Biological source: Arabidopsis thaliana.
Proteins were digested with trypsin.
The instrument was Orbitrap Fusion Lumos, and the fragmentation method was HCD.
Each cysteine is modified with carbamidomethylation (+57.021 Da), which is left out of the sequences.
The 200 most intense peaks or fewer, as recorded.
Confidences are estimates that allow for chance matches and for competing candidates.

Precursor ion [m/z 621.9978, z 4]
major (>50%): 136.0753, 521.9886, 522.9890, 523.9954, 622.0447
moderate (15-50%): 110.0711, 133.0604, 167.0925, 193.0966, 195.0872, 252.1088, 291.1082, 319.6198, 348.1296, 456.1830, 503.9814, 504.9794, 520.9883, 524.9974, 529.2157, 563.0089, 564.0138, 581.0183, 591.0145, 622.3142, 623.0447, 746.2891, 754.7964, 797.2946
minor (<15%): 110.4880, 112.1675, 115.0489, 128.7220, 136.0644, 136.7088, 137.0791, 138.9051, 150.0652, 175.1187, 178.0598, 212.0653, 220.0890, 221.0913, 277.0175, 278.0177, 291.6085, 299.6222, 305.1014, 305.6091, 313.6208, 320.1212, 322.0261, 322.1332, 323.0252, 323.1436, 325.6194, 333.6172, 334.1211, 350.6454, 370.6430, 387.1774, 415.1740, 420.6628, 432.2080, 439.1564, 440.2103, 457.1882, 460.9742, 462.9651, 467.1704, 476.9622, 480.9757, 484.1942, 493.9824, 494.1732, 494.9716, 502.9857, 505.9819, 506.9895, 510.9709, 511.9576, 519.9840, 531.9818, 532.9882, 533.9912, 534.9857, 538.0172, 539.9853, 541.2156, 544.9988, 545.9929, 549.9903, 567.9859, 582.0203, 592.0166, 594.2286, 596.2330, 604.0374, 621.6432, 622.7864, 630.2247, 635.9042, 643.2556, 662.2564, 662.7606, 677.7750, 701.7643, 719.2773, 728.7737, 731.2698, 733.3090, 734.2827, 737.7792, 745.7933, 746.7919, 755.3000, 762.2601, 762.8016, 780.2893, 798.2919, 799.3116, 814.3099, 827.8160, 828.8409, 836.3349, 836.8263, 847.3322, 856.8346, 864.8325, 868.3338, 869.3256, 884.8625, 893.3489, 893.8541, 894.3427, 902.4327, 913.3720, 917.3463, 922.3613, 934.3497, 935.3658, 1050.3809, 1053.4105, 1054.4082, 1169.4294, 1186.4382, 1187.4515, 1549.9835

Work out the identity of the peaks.
110.0711	imm H
115.0489	y1-H2O
133.0604	y1
136.0753	imm Y
137.0791	imm Y+i
167.0925	a2
195.0872	b2
252.1088	b3
313.6208	b6-NH3^2
322.1332	b6^2
323.1436	int(ANH)
350.6454	b7^2
370.6430	b8-NH3^2
387.1774	a4
415.1740	b4
439.1564	y4-NH3
456.1830	y4
457.1882	y4+i
529.2157	b5
643.2556	b6
662.2564	y11^2
662.7606	y11^2+i
719.2773	y12^2
745.7933	y13-H2O^2
746.2891	y13-NH3^2
746.7919	y13-NH3^2+i
754.7964	y13^2
755.3000	y13^2+i
797.2946	b9-NH3
798.2919	b9-NH3+i
814.3099	b9
827.8160	y14-NH3^2
836.3349	y14^2
847.3322	y7
864.8325	y15^2
868.3338	b17-NH3^2
893.3489	y16^2
893.8541	y16^2+i
917.3463	y8-NH3
1169.4294	y10-NH3
1186.4382	y10
1187.4515	y10+i

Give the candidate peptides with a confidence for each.
GHGYNNGGGYANHHDSNNYHGEN
Estimated probability: 99%